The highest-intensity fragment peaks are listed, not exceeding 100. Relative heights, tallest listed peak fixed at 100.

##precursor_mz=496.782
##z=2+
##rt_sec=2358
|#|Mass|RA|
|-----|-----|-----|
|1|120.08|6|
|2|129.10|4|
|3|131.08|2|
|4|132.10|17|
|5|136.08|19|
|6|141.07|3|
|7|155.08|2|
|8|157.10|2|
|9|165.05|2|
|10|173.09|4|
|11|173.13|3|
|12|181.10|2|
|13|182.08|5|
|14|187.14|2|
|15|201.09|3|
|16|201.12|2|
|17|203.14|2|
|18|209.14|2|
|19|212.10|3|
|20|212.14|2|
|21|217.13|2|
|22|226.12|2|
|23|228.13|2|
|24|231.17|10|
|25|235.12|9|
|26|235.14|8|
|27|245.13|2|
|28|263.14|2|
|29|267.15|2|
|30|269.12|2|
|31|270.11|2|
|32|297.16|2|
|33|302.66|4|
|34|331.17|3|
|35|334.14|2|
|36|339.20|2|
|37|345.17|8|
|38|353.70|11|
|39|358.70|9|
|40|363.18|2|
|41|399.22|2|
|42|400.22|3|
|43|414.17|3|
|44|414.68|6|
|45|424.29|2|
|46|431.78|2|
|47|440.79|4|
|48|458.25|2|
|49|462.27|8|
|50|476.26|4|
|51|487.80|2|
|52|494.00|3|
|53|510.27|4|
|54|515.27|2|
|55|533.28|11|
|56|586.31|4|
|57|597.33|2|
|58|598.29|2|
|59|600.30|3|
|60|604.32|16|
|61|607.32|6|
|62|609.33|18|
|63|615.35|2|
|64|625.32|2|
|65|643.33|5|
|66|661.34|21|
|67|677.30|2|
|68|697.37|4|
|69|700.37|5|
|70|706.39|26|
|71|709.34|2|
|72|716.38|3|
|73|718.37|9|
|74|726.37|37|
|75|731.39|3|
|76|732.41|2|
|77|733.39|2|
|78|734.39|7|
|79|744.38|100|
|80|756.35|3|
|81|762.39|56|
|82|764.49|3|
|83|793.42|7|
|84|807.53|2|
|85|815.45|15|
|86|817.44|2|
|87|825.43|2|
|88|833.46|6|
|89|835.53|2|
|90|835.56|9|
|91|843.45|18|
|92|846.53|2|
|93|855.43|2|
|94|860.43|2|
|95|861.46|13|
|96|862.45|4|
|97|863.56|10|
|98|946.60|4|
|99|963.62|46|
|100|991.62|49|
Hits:
#1 HPQLGAGTVL - 0.99
Chemical formula: C44H73N13O13
Calculated monoisotopic mass: 991.5451 Da
Cleavages seen: 8 of 9
Stretches of unproven order: H1-P2
Explained peaks: {"y1": 132.10, "y2": 231.17, "b2": 235.12, "b3": 363.18, "b4": 476.26, "b5": 533.28, "b5 2+": 267.15, "b6": 604.32, "b6 2+": 302.66, "b7": 661.34, "b7 2+": 331.17, "b8": 762.39, "b9": 861.46, "b3-H2O": 345.17, "b4-H2O": 458.25, "b5-H2O": 515.27, "b6-H2O": 586.31, "b7-H2O": 643.33, "b8-H2O": 744.38, "b9-H2O": 843.45, "a8": 734.39, "int PQL": 339.20}

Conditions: Sample source (organism): Homo sapiens. Sample details: strain: C1R.B*35:01; material: B-lymphoblastoid cells; genotype: transfected with HLA-B*35:01; treatment: uninfected; extract: HLA class I peptides immunopurified with W6/32 antibody; fraction: pool 7. Digestion protocol: none (no protease). Instrument of acquisition: Q Exactive.